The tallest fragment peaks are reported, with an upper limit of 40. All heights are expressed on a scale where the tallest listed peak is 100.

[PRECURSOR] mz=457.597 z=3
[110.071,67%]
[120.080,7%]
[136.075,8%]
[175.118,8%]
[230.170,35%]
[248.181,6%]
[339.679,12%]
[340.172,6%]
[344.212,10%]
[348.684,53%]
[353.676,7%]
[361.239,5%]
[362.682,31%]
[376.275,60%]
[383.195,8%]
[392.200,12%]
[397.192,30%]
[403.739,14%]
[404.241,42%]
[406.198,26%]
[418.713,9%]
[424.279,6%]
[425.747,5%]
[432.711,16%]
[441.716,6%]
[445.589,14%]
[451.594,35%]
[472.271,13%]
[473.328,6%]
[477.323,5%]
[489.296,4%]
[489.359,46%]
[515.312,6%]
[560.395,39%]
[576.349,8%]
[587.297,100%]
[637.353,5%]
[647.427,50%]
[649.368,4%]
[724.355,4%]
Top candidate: (+229.16)-NQDHSALK(+229.16)
Confidence: 99%
Alternative assignments: none close
Monoisotopic mass: 1369.7720 Da | Matched intensity: 70% | Cleavages seen: 7 of 7 | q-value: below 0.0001 | From protein: Phosphoglucomutase 2 (PGM2, A0ABI7YVM4) | Protein positions: 363-370 | Order taken from the database: none
Annotation: b3 = 587.297 | imm. H = 110.071 | y1 = 376.275 | y4 = 647.427 | y2 = 489.359 | y3 = 560.395 | p-H2O+++ = 451.594 | cleaved tag = 230.170 | b4++ = 362.682 | b5-H2O++ = 397.192 | b5++ = 406.198 | b6-H2O++ = 432.711 | b2 = 472.271 | b1 = 344.212 | b4-H2O++ = 353.676 | b6++ = 441.716 | b4 = 724.355

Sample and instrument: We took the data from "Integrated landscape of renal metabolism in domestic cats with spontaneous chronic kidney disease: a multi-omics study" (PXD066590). The sample under study is from Felis catus. Conditions of this sample: material: kidney cortex. Enzyme: trypsin. Mass spectrometer: Orbitrap Fusion Lumos.